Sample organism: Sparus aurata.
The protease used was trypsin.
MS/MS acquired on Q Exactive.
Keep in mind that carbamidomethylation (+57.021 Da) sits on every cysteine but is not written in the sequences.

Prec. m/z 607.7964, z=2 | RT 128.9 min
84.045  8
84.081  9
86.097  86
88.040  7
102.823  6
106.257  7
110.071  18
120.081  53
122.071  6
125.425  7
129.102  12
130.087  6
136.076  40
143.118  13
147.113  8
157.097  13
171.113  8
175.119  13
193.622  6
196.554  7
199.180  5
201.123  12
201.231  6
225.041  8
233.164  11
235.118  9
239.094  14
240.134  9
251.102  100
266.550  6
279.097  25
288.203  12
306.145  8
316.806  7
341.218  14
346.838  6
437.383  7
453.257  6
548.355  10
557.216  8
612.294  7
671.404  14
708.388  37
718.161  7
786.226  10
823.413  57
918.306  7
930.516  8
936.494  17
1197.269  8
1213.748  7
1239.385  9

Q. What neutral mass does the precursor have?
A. Computed: 1213.578 Da. Method: (m/z − 1.00728) × 2.

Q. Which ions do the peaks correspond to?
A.
y(1) 175.119
y(2) 288.203
y(4) 548.355
y(5) 708.388
y(6) 823.413
y(7) 936.494
b(2) 279.097
a(1) 88.040
a(2) 251.102
imm(L/I) 86.097
imm(F) 120.081
imm(Y) 136.076

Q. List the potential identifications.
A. DYIDCFLIR
Match confidence: 99%

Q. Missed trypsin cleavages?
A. Missed cleavages: none.

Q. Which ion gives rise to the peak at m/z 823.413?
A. The signal at m/z 823.413 is annotated y(6): the last 6 residues (DCFLIR), charge 1+.

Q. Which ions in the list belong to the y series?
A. y1, y2, y4, y5, y6 and y7.

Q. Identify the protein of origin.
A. Cytochrome P450 2F3-like (LOC115594938, A0A671WVC7), residues 294 to 302; it is shared, with other genes numbering 2.